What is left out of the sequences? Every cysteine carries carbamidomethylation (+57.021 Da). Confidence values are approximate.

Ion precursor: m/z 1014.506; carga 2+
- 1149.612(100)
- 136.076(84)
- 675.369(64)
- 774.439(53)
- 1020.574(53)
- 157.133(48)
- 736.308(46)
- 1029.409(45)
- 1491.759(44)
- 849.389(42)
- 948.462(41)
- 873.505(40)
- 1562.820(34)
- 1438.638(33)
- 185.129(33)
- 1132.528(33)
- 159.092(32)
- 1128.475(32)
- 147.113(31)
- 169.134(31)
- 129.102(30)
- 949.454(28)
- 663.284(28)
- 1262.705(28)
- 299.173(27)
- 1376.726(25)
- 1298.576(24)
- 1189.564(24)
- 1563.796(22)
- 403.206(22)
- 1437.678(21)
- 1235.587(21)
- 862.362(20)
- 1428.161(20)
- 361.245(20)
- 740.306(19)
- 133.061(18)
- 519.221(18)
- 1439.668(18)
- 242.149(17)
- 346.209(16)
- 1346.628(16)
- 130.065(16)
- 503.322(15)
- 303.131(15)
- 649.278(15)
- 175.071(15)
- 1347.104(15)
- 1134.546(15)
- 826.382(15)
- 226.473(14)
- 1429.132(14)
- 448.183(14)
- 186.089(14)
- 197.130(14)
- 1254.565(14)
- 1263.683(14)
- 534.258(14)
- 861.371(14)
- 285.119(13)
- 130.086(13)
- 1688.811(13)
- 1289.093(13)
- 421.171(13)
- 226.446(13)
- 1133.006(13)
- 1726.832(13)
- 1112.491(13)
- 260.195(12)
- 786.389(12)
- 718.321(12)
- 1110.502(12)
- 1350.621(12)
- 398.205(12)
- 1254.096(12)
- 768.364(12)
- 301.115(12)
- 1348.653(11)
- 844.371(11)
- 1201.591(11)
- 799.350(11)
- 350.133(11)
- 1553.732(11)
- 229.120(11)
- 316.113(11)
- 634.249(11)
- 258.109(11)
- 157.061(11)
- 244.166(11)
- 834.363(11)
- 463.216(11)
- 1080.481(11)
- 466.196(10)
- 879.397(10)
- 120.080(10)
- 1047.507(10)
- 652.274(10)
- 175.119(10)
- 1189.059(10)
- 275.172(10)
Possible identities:
1. GSGTYADNIEFVVGDAATLK | 90%
Mods: none
Calculated monoisotopic mass: 2026.9848 Da
Intensity explained: 39%
Bond coverage: 14 of 19
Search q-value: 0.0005
Observed mass: 2026.997 Da
Residues the ladder does not order: G1-T4, G14-D15
Fragment ions:
147.113,y1
260.195,y2
361.245,y3
503.322,y5
675.369,y7
774.439,y8
873.505,y9
1020.574,y10
1149.612,y11
1262.705,y12
1376.726,y13
1491.759,y14
1562.820,y15
303.131,b4
466.196,b5
879.397,b9
1254.565,b12
129.102,y1-H2O
130.086,y1-NH3
285.119,b4-H2O
448.183,b5-H2O
519.221,b6-H2O
634.249,b7-H2O
861.371,b9-H2O
862.362,b9-NH3
258.109,int DAA
301.115,int ADN
350.133,int YAD
120.080,F immonium
136.076,Y immonium

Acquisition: Sample conditions: organism: Mycobacterium smegmatis; material: cell lysate immunoprecipitate; treatment: anti-FLAG pull-down; time: 12 h growth. The protein sample was treated with trypsin for digestion. Mass spectrometer: orbitrap. Fragmentation method: HCD.